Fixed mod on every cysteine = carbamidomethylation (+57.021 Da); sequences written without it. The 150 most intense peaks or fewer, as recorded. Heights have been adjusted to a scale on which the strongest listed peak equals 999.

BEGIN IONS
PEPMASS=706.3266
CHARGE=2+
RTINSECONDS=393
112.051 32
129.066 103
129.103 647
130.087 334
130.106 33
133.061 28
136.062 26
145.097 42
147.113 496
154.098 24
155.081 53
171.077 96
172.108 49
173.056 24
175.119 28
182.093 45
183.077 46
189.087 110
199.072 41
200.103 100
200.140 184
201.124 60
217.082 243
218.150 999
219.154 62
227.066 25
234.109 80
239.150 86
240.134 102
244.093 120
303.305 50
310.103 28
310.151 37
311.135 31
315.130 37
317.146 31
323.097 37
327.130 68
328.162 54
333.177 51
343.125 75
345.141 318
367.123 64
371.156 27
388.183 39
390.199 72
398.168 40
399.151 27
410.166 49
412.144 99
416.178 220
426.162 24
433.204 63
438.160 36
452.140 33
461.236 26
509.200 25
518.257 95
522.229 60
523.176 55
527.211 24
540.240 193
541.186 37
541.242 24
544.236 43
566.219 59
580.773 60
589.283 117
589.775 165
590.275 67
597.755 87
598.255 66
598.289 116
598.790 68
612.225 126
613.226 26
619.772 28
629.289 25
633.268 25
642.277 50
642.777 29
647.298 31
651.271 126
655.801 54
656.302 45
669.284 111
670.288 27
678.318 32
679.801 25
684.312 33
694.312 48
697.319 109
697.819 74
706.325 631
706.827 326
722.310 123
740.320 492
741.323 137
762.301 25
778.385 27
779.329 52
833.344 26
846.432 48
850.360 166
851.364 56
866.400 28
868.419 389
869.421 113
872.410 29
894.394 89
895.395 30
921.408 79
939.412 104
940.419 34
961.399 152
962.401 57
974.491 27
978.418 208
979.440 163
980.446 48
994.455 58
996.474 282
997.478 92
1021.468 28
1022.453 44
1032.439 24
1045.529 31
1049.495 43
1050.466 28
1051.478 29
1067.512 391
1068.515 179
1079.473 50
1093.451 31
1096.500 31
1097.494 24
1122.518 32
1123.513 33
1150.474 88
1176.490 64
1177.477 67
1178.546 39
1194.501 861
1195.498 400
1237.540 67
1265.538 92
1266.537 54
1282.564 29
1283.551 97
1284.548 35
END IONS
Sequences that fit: unassigned
Neutral mass: 1410.639 Da

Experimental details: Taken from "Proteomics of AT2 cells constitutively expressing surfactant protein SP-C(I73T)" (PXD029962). Taxon: Mus musculus. Experimental condition: strain: C57BL/6J; material: isolated lung alveolar type 2 cells; genotype: wild type (WT/CreERT). The proteins were cleaved with trypsin. How were the spectra acquired? On Q Exactive HF, using HCD.